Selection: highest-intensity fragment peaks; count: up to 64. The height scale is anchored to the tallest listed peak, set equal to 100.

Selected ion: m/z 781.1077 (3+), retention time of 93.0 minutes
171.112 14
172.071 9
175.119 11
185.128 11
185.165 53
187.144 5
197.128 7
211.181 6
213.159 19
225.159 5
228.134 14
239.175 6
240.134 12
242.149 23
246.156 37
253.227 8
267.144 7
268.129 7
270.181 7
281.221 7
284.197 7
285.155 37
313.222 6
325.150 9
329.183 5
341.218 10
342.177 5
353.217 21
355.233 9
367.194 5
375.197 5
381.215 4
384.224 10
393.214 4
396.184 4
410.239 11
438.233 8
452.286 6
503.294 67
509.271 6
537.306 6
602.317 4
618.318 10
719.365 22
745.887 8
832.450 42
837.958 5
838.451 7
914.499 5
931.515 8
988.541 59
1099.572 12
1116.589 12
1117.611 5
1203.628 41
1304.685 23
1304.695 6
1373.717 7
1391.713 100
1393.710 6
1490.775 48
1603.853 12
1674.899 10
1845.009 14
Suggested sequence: VLNGLGIAIVSTSQGVLTDKEAR
Match confidence: moderate
Also possible: VLNGLGIALVSTSQGVITDKEAR [very weak]
Leucine and isoleucine cannot be told apart here.
Precursor neutral mass: 2340.301 Da
Annotated peaks for the first candidate: 175.119 y1, 246.156 y2, 375.197 y3, 503.294 y4, 618.318 y5, 719.365 y6, 832.450 y7, 931.515 y8, 988.541 y9, 1116.589 y10, 1203.628 y11, 602.317 y11++, 1304.685 y12, 1391.713 y13, 1490.775 y14, 745.887 y14++, 1603.853 y15, 1674.899 y16, 837.958 y16++, 1845.009 y18, 213.159 b2, 384.224 b4, 914.499 y8-NH3, 1099.572 y10-NH3, 1373.717 y13-H2O, 367.194 b4-NH3, 537.306 b6-NH3, 185.165 a2, 171.112 internal-GL, 172.071 internal-NG, 185.128 internal-IA, 228.134 internal-LN, 242.149 internal-GIA, 270.181 internal-GVL, 284.197 internal-LGI, 285.155 internal-LNG, 329.183 internal-KEA, 341.218 internal-GLGI, 342.177 internal-NGLG, 355.233 internal-LGIA

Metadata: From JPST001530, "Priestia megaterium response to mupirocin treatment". Taxonomy: Priestia megaterium NBRC 15308 = ATCC 14581. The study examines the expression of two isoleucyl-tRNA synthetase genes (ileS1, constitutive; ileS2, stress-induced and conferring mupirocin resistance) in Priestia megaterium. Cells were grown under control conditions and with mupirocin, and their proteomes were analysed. Conditions of this sample: strain: NBRC 15308 (ATCC 14581). Protease used: trypsin. What were the spectra measured on? Q Exactive.